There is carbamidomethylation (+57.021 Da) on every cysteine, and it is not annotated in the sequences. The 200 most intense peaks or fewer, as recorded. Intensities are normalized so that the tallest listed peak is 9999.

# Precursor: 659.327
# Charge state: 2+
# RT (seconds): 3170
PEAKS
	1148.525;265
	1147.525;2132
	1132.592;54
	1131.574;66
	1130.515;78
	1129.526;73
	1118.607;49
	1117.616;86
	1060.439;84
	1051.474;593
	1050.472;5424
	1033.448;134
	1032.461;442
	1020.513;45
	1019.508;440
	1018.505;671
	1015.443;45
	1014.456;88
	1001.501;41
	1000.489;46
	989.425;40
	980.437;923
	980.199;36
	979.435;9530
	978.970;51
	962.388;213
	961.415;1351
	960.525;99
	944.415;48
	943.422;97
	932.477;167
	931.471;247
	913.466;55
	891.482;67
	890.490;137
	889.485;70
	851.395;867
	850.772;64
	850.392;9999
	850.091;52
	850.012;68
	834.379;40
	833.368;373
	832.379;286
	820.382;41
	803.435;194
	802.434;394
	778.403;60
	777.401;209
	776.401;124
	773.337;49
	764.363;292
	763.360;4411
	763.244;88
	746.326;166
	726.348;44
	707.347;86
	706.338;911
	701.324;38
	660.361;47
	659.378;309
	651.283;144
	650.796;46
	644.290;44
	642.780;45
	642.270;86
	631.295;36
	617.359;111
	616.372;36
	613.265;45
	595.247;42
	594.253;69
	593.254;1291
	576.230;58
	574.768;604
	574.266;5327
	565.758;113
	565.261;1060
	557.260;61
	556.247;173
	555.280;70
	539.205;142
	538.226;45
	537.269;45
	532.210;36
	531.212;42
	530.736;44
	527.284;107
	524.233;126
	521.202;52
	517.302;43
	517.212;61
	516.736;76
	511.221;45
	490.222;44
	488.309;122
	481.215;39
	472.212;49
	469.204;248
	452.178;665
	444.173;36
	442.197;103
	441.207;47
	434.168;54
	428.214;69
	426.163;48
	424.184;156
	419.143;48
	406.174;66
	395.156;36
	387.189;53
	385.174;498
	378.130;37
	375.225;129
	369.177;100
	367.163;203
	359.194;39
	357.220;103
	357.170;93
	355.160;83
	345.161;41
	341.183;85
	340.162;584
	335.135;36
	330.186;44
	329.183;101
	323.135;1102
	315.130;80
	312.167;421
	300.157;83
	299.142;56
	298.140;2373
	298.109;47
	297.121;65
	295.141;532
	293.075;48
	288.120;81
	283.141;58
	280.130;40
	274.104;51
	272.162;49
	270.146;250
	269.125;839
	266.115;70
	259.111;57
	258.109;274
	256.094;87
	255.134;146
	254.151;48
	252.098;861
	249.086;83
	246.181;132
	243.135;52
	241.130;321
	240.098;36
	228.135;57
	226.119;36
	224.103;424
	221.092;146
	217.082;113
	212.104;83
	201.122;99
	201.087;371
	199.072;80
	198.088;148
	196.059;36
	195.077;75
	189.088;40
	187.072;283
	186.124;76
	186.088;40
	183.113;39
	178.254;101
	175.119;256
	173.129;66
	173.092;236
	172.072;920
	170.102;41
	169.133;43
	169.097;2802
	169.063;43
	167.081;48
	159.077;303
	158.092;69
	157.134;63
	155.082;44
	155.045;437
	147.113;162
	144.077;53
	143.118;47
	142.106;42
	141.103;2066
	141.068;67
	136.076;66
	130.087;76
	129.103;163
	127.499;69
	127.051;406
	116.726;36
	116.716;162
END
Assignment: DALSEGQEIEVK (90%)
PTMs: none | Molecular formula: C55H92N14O23 | Monoisotopic mass: 1316.6460 Da | Share of listed intensity explained: 5% | Bonds covered: 8 of 11 | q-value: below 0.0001 | Measured neutral mass: 1316.639 Da | Residues whose order the peaks leave open: D1-A2, G6-E8
Fragment assignments: 147.11 [y1], 246.18 [y2], 375.23 [y3], 488.31 [y4], 802.43 [y7], 931.47 [y8], 1018.51 [y9], 187.07 [b2], 300.16 [b3], 387.19 [b4], 129.10 [y1-18], 130.09 [y1-17], 913.47 [y8-18], 1000.49 [y9-18], 169.06 [b2-18], 369.18 [b4-18], 159.08 [a2], 272.16 [a3], 359.19 [a4], 803.44 [y7 iso1], 932.48 [y8 iso1], 1001.50 [y9-18 iso1], 1019.51 [y9 iso1], 1020.51 [y9 iso2]
Likely interfering peptide: AEGVAICVEQIK/2 at m/z 658.85, with 201.09 [b2], 258.11 [b3], 428.21 [b5], 517.30 [y4], 616.37 [y5], 776.40 [y6], 889.49 [y7], 960.53 [y8]

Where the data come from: Species: Moorella thermoacetica ATCC 39073. Proteins extracted with 1% SDS and 8 M urea, sonicated, trypsin digested, C18 spin column cleanup; EASY-nano-LC 1200 coupled to Orbitrap Fusion Lumos, DDA, label-free. Experimental condition: strain: ATCC 39073. The enzyme used for digestion was trypsin. Fragment spectra were generated by HCD and measured on Orbitrap Fusion Lumos.